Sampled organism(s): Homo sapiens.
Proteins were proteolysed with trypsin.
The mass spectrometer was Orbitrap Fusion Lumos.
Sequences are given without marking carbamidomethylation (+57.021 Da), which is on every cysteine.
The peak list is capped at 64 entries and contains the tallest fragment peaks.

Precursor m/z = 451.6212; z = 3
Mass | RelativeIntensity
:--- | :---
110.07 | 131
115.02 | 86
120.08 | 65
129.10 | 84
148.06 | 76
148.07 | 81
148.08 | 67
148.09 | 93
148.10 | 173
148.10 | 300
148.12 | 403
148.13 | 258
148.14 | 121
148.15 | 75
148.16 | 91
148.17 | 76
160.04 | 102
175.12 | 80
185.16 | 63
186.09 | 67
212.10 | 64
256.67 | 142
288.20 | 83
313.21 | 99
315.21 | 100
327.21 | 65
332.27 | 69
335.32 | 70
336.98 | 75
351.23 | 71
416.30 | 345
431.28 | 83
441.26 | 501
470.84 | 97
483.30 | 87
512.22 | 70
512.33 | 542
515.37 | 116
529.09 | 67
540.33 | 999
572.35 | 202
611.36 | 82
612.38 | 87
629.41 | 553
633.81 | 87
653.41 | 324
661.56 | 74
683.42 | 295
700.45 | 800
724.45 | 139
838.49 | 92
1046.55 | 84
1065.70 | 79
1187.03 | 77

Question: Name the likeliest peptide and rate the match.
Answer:
1. GRLNVLANVIRK	very strong, 99%

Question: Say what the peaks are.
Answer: 416.30 is y3, 515.37 is y4, 629.41 is y5, 315.21 is y5^2, 700.45 is y6, 441.26 is b4, 540.33 is b5, 653.41 is b6, 724.45 is b7, 838.49 is b8, 129.10 is y1-18, 612.38 is y5-17, 683.42 is y6-17, 512.33 is a5, 186.09 is internal-AN